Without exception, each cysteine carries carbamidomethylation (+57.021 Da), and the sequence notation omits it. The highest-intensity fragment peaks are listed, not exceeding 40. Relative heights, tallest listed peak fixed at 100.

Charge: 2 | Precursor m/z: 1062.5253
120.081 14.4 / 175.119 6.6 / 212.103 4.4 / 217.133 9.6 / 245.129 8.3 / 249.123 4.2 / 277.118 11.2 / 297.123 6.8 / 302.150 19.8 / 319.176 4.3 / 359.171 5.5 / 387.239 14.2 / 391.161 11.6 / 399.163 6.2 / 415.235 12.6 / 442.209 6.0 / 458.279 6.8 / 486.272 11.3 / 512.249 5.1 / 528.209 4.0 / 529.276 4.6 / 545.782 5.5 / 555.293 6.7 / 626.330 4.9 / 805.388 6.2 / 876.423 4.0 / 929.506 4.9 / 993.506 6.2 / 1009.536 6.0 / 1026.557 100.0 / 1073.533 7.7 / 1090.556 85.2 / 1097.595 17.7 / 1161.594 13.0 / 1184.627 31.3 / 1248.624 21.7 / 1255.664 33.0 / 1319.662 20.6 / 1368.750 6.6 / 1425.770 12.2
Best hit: FENPFGLASAPPTTSTAM(ox)IR
Probability correct: 90%
PTMs: oxidation on M18 | Chemical formula: C94H146N24O30S | Bond coverage: 8 of 19 | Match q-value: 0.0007 | Neutral mass: 2123.036 Da | Order not shown by the fragments: F1-E2, P4-L7, P12-I19
Interpreted peaks:
120.081 14.4 imm(F) / 175.119 6.6 y1 / 212.103 4.4 unknown / 217.133 9.6 unknown / 245.129 8.3 unknown / 249.123 4.2 a2 / 277.118 11.2 b2 / 297.123 6.8 unknown / 302.150 19.8 internal-PFG / 319.176 4.3 unknown / 359.171 5.5 internal-NPF / 387.239 14.2 unknown / 391.161 11.6 b3 / 399.163 6.2 unknown / 415.235 12.6 internal-PFGL / 442.209 6.0 unknown / 458.279 6.8 unknown / 486.272 11.3 internal-PFGLA / 512.249 5.1 unknown / 528.209 4.0 unknown / 529.276 4.6 unknown / 545.782 5.5 y10++ / 555.293 6.7 unknown / 626.330 4.9 unknown / 805.388 6.2 b7 / 876.423 4.0 b8 / 929.506 4.9 y9-CH4SO / 993.506 6.2 y9 / 1009.536 6.0 unknown / 1026.557 100.0 y10-CH4SO / 1073.533 7.7 y10-NH3 / 1090.556 85.2 y10 / 1097.595 17.7 y11-CH4SO / 1161.594 13.0 y11 / 1184.627 31.3 y12-CH4SO / 1248.624 21.7 y12 / 1255.664 33.0 y13-CH4SO / 1319.662 20.6 y13 / 1368.750 6.6 y14-CH4SO / 1425.770 12.2 y15-CH4SO

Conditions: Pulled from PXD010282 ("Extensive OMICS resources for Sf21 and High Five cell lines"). Organisms in this study: Spodoptera frugiperda and Trichoplusia ni. Sample conditions: strain: Sf21; material: cells; extract: tryptic peptides, high pH reversed-phase prefractionated; method: MaxQuant Andromeda peak list, HCD FTMS. Cleaved with trypsin. Note that fragments of known charge are reported as if singly charged.